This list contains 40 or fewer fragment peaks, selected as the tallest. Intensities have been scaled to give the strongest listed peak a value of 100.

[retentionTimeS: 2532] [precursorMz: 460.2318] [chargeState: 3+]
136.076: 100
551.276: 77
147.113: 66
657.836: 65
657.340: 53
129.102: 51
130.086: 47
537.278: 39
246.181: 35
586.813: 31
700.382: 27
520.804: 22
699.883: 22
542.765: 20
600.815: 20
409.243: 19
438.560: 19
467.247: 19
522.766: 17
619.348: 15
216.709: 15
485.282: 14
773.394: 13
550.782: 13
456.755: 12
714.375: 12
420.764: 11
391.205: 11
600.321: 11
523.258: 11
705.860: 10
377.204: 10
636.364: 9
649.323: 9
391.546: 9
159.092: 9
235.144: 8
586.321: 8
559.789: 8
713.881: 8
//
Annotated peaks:
y1+ +K: 147.113
y1-H2O+: 129.102
y1-NH3+: 130.086
imm(W): 159.092
Proposed peptide: STLWQEEMRAK
Chance of being right: 60%
Precursor neutral mass: 1377.674 Da

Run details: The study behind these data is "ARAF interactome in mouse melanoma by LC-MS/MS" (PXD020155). Organism(s): Mus musculus. Enzyme used for proteolysis: trypsin. Instrument: Q Exactive HF-X; fragmentation: HCD.